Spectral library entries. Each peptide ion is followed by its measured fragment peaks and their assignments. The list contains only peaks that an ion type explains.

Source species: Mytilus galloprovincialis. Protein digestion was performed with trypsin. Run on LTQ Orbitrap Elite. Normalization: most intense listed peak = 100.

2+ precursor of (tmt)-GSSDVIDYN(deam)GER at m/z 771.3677
112.087 / 3 "imm(R-NH3)"
136.076 / 9 "imm(Y)"
158.092 / 7 "y1-NH3"
159.077 / 3 "int. GE-CO"
175.119 / 37 "y1"
187.072 / 4 "int. GE"
230.170 / 18 "cleaved tag"
259.197 / 3 "a1"
287.136 / 5 "y2-NH3"
287.191 / 7 "b1"
304.163 / 3 "y2"
328.188 / 3 "int. DVI"
344.156 / 6 "y3-NH3"
346.230 / 3 "a2"
361.183 / 100 "y3"
374.225 / 3 "b2"
433.262 / 3 "a3"
458.200 / 7 "y4-H2O"
459.183 / 12 "y4-NH3"
476.210 / 18 "y4"
558.273 / 3 "b4-H2O"
576.283 / 79 "b4"
622.247 / 3 "y5-NH3"
639.273 / 53 "y5"
647.356 / 7 "a5"
675.352 / 37 "b5"
754.305 / 3 "y6"
760.446 / 3 "a6"
788.435 / 14 "b6"
867.384 / 6 "y7"
903.462 / 63 "b7"
966.452 / 12 "y8"
1181.544 / 11 "b9"
Conf.: 99%